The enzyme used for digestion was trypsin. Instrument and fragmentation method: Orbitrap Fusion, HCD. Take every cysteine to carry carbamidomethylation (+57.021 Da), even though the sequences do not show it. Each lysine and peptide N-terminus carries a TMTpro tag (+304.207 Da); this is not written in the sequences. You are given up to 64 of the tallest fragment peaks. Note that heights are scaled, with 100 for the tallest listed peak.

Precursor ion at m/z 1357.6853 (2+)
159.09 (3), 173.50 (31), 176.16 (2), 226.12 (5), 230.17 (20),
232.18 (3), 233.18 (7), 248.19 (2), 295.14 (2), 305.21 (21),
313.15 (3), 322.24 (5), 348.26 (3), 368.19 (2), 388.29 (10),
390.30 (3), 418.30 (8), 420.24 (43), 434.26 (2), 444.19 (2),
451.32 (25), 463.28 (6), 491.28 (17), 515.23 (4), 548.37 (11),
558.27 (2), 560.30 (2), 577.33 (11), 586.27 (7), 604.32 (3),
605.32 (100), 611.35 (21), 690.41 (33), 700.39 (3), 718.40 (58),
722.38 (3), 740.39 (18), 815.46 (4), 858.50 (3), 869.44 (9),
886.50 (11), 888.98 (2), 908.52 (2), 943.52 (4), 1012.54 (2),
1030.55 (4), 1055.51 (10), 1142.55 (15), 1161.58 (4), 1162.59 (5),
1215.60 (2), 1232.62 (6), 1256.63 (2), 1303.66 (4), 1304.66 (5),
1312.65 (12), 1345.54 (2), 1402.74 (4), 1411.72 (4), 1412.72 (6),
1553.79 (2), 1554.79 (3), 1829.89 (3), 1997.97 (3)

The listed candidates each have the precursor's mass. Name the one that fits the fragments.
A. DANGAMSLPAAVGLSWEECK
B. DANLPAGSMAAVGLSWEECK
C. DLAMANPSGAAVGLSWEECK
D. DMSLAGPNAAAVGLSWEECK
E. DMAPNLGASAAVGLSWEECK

Choose B, DANLPAGSMAAVGLSWEECK.

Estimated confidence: 99%
What each peak is: 159.09 = imm. W; 226.12 = int. PAG; 305.21 = cleaved tag; 313.15 = int. PAGS; 420.24 = b1; 444.19 = int. PAGSM; 451.32 = y1; 463.28 = a2; 491.28 = b2; 515.23 = int. PAGSMA; 577.33 = a3; 605.32 = b3; 611.35 = y2; 690.41 = a4; 700.39 = b4-H2O; 718.40 = b4; 722.38 = y3-H2O; 740.39 = y3; 815.46 = b5; 858.50 = a6; 869.44 = y4; 886.50 = b6; 943.52 = b7; 1012.54 = b8-H2O; 1030.55 = b8; 1055.51 = y5; 1142.55 = y6; 1161.58 = b9; 1162.59 = b9 isotope; 1215.60 = b10-NH3; 1232.62 = b10; 1303.66 = b11; 1304.66 = b11 isotope; 1312.65 = y8; 1402.74 = b12; 1411.72 = y9; 1412.72 = y9 isotope; 1553.79 = y11; 1554.79 = y11 isotope